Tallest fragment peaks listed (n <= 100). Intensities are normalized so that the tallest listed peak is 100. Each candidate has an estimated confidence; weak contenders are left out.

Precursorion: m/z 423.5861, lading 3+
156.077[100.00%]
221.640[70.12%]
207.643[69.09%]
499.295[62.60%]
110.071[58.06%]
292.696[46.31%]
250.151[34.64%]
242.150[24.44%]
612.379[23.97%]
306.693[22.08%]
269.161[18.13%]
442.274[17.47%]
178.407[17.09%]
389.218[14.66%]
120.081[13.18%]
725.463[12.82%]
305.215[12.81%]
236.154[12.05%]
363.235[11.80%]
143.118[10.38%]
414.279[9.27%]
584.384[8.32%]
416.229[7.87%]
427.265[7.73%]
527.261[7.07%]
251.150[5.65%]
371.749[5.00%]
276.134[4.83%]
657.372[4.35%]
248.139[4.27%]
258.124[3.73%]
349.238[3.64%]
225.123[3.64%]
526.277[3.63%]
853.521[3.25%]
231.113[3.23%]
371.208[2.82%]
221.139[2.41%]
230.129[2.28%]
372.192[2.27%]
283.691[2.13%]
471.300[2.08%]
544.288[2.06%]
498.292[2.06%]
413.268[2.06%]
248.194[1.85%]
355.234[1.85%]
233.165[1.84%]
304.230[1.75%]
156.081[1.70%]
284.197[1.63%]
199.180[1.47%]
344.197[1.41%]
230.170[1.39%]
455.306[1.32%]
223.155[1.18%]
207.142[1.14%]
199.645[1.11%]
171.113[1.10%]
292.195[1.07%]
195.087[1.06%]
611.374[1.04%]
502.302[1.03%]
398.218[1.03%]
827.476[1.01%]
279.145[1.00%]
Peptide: [TMTpro]-HGILQFLH
Confidence: secure, 99%
Formula: C54[13C]7H94N14[15N]2O13
Bond coverage: 7 of 7
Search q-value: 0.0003
Protein: Glutamate--cysteine ligase catalytic subunit (GCLC, P48506)
Observed mass: 1267.736 Da
Assigned peaks: 110.071: immonium H | 120.081: immonium F | 143.118: int(GI-CO) | 156.077: y1 | 171.113: int(GI) | 221.640: b1^2 | 242.150: int(LQ) | 248.139: int(QF-CO) | 250.151: b2^2 | 251.150: y2-H2O | 269.161: y2 | 276.134: int(QF) | 284.197: int(GIL) | 305.215: whole tag | 306.693: b3^2 | 355.234: int(ILQ) | 363.235: b4^2 | 389.218: int(LQF) | 398.218: y3-H2O | 414.279: a1 | 416.229: y3 | 427.265: b5^2 | 442.274: b1 | 471.300: a2 | 499.295: b2 | 502.302: int(ILQF) | 526.277: y4-H2O | 527.261: y4-NH3 | 544.288: y4 | 584.384: a3 | 612.379: b3 | 657.372: y5 | 725.463: b4 | 827.476: y7 | 853.521: b5

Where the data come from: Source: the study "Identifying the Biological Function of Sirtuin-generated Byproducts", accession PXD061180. Sample from Homo sapiens. Sample conditions: strain: HCT116; material: cell lysate; extract: soluble fraction after 48-58 °C heat gradient; multiplexed treatments: water control, O-acetyl-ADP-ribose, ADP-ribose, nicotinamide, NAD, AMP (1 mM each). The digest was prepared with trypsin. Instrument: Orbitrap Fusion Lumos; fragmentation: HCD.